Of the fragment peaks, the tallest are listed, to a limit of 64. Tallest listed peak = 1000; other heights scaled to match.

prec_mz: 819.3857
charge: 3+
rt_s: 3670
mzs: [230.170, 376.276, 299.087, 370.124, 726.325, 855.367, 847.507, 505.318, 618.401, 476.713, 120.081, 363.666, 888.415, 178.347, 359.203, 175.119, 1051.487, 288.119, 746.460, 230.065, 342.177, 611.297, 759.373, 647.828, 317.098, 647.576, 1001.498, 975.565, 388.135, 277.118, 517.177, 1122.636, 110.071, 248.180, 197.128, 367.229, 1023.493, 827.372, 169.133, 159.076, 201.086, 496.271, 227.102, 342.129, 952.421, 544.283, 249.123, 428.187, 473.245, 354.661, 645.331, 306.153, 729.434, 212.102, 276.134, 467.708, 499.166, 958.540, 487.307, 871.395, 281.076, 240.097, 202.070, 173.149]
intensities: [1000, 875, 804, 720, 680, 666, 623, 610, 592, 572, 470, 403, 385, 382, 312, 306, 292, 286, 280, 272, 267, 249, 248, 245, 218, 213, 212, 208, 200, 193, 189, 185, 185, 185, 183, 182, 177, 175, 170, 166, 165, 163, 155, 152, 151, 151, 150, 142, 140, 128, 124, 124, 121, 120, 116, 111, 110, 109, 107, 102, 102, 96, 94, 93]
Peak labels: y1 +R at 175.12, y3 +PS at 359.20, y4 +N at 473.25, y5 +A at 544.28, y6 +T at 645.33, y7 +N at 759.37, y8 +E at 888.42, y9 +I at 1001.50, b1 +(tmt)-H at 367.23, b2 +E at 496.27, b3 +D at 611.30, b3^2+ at 306.15, b4 +D at 726.33, b4^2+ at 363.67, b5 +E at 855.37, b5^2+ at 428.19, b6 +P at 952.42, b6^2+ at 476.71, b7 +V at 1051.49, y3-NH3 at 342.18, y8-NH3 at 871.40, b4-H2O^2+ at 354.66, b6-H2O^2+ at 467.71, a5 at 827.37, a7 at 1023.49, internal DEP at 342.13, imm(H) at 110.07, imm(F) at 120.08, intact tag at 230.17
Plausible peptides: {"(tmt)-HEDDEPVFEQIENTANPSR": "confident"}
Elemental formula: C101[13C]4H159N28[15N]O39; Calculated mass: 2455.1455 Da; Matched intensity: 47%; Source protein: Zinc finger MYM-type protein 2 (ZMYM2, Q9UBW7); Species: Homo sapiens

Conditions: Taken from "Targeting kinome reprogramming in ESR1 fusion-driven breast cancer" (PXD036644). Species listed for the study: Homo sapiens and Mus musculus. Sample details: material: patient-derived xenograft tumor; clinical group: ER-positive breast cancer; fraction: 04. Peptides were produced with trypsin as the protease. Mass spectrometer: LTQ Orbitrap. Fragmentation method: HCD.